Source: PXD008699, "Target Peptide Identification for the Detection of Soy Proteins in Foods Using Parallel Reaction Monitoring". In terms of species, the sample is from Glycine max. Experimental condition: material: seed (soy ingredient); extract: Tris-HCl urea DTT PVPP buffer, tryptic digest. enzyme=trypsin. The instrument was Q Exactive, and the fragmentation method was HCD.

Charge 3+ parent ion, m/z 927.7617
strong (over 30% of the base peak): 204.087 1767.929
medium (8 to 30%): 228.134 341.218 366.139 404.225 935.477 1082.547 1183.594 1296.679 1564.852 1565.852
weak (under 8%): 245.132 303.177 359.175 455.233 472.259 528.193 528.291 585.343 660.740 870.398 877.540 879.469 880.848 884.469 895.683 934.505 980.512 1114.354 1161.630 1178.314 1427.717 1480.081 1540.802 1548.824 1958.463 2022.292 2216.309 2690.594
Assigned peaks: y2+ 303.177, y3+ 404.225, y7+ 879.469, y8+ 980.512, b2+ 228.134, b3+ 341.218, b4+ 472.259, b5+ 585.343, b8+ 934.505, b10+ 1161.630, b4-NH3+ 455.233, ox HexNAc 204.087, ox HexHexNAc 366.139, ox Hex2HexNAc 528.193, Y1++ 884.469, Y0+ 1564.852, Y1+ 1767.929, internal-LM 245.132, internal-NLM 359.175, Y0+ isotope 1565.852
Leading candidate: LNLMLTFTN[Glycan:HexNAc2Hex5]ITQR
Assignment confidence: 0.90
Explained intensity: 75%; Bond coverage: 8 of 12; Residues the ladder does not order: L1-N2, F7-T8, N9-I10, Q12-R13